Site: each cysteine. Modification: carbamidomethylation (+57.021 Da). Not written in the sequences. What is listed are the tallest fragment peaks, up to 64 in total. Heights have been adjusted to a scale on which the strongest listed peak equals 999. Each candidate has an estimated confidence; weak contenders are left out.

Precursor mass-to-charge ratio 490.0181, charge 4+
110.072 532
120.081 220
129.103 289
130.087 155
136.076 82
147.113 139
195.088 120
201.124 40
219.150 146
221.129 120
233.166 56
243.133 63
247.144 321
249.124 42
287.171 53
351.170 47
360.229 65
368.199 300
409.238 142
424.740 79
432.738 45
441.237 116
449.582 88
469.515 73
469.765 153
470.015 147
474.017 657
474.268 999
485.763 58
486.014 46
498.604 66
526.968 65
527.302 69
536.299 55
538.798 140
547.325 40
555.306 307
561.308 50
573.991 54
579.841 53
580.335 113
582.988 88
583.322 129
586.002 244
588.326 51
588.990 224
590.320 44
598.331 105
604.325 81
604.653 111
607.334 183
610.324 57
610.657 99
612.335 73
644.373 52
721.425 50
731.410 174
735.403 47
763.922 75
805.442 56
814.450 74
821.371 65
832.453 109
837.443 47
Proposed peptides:
1) HGVGRIDIVENRFIGM(ox)K	0.99
Molecular formula: C85H141N27O24S; Monoisotopic mass: 1956.0363 Da; Matched intensity: 58%; Cleavages seen: 10 of 16; Source protein: Argininosuccinate synthase (ASS1, P00966); Residues: 261-277
Peak assignments: {"110.07": "imm H", "120.08": "imm F", "129.10": "y1-18", "130.09": "y1-17", "147.11": "y1", "195.09": "b2", "287.17": "y3-64", "351.17": "y3", "368.20": "b7^2", "409.24": "y7-64^2", "424.74": "b8^2", "441.24": "y7^2", "449.58": "b12^3", "474.02": "precursor-64^4", "474.27": "precursor-64^4 M+1", "485.76": "precursor-17^4", "486.01": "precursor-17^4 M+1", "498.60": "b13^3", "536.30": "b14^3", "538.80": "b10^2", "547.33": "y5-64", "555.31": "b15^3", "588.33": "y15^3", "607.33": "y16^3", "832.45": "b15^2"}

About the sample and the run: The sample originates from Homo sapiens. The protein sample was treated with trypsin for digestion. Fragmentation was done with HCD.